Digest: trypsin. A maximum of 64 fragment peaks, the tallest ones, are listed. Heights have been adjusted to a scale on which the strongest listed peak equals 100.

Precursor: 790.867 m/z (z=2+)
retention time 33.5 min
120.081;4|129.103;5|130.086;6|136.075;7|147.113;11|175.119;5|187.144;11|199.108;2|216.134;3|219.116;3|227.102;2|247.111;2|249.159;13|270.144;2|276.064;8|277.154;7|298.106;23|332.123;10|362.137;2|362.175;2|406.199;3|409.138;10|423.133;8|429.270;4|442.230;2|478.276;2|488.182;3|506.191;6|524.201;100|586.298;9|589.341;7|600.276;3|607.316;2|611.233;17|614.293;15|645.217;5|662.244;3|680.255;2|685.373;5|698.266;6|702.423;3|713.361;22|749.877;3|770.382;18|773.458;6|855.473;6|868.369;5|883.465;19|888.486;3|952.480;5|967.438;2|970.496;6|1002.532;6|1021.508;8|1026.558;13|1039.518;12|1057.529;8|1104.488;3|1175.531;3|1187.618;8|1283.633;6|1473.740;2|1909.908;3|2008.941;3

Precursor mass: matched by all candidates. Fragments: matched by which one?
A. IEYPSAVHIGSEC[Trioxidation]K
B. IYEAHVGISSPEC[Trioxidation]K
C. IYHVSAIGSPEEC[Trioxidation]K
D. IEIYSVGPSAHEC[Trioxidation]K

Choice B (IYEAHVGISSPEC[Trioxidation]K).

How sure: probable, 90%
Peak labels: {"524.20": "y4", "298.11": "y2", "713.36": "b6", "883.47": "b8", "770.38": "b7", "611.23": "y5", "614.29": "b5", "249.16": "a2", "1039.52": "b10-H2O", "147.11": "y1", "409.14": "y3-H2O", "586.30": "a5", "1057.53": "b10", "136.08": "immonium Y", "277.15": "b2", "506.19": "y4-H2O", "130.09": "y1-NH3", "970.50": "b9", "1283.63": "b12", "698.27": "y6", "855.47": "a8", "952.48": "b9-H2O", "129.10": "y1-H2O", "868.37": "y8", "406.20": "b3", "1104.49": "y10", "1175.53": "y11", "967.44": "y9", "680.26": "y6-H2O", "199.11": "internal PE-CO", "227.10": "internal PE"}